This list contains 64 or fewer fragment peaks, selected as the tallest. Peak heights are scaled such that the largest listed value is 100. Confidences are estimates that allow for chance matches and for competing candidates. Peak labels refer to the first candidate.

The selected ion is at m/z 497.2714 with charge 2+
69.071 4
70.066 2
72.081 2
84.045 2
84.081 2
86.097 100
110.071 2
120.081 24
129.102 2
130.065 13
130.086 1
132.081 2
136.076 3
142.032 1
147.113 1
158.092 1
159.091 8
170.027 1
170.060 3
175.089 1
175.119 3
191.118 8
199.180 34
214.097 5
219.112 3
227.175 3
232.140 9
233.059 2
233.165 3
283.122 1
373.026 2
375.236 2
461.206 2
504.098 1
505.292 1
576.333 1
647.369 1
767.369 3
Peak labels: 86.097 immonium L/I; 136.076 immonium Y; 158.092 y1-NH3+; 175.119 y1+; 199.180 a2+; 227.175 b2+; 375.236 y3+; 767.369 y7+
Leading candidate: IIGGYDLSR [probable, 85%]; something else [outside chance, 15%]
Modified residues: none | Chemical formula: C44H72N12O14 | Precursor error: -0.9 ppm | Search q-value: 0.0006 | Protein: Probable glycine dehydrogenase (decarboxylating) subunit 1 (gcvPA, A0A0B6AJN5) | Position in protein: 406-414 | Observed mass: 992.528 Da

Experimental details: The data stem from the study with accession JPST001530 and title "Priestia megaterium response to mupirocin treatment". The sample was prepared from Priestia megaterium NBRC 15308 = ATCC 14581. Experimental condition: strain: NBRC 15308 (ATCC 14581). The proteins had been digested by trypsin. Acquired on Q Exactive.